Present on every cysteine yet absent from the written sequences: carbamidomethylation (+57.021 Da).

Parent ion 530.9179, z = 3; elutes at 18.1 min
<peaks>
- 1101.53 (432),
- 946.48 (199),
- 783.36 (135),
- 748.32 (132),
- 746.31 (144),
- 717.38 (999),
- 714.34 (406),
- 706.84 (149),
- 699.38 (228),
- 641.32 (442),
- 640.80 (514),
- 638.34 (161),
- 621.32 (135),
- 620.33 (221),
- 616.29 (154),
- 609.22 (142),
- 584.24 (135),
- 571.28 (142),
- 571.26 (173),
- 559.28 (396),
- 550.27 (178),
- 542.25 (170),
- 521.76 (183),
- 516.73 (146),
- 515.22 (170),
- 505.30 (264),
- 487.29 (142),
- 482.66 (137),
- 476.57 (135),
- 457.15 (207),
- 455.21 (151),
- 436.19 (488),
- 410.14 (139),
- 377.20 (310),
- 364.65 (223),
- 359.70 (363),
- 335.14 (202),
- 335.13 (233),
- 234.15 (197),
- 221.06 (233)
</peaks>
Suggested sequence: YFYGNTQPDKTEK
Confidence: 99%
Modified residues: none | Precursor mass error: -2.7 ppm | Matched intensity: 41% | Observed mass: 1589.732 Da | Order taken from the database: G4-N5, T11-K13
Labelled peaks:
- 377.20: y3
- 505.30: y4
- 620.33: y5
- 717.38: y6
- 946.48: y8
- 559.28: y10^2
- 640.80: y11^2
- 714.34: y12^2
- 746.31: b6
- 487.29: y4-H2O
- 521.76: y9-H2O^2
- 550.27: y10-H2O^2

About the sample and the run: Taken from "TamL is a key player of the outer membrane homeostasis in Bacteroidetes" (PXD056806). Taxon: Flavobacterium johnsoniae. Experimental condition: medium: CYE medium. Protease: trypsin. Note that the instrument was timsTOF Pro.